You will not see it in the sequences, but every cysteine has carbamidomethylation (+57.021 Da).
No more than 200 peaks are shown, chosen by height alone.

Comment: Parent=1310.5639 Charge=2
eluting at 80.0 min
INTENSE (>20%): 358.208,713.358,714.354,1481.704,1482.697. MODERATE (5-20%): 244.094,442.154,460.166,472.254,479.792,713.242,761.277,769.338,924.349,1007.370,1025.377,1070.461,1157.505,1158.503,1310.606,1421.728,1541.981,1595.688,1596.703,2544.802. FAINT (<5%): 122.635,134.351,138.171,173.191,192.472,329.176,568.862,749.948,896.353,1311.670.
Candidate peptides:
  DQDTWDYTNPNLSGQGDPGSNPNK, 90%
PTMs: none; Calculated mass: 2619.1110 Da; Error: +0.9 ppm; Protein's organism: Homo sapiens; Measured neutral mass: 2619.113 Da
Peak identities:
mz,ion
713.36,y7
1482.70,y15 13C
1481.70,y15
358.21,y3
1157.51,y12
460.17,b4
1007.37,b8-H2O
244.09,b2
442.15,b4-H2O
761.28,b6
472.25,y4
1158.50,y12 13C
924.35,b7
1025.38,b8

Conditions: Sampled organism(s): Homo sapiens. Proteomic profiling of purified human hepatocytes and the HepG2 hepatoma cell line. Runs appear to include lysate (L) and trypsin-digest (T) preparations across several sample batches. Sample details: method: Q Exactive, LC-MS/MS. Fragmentation mode: HCD.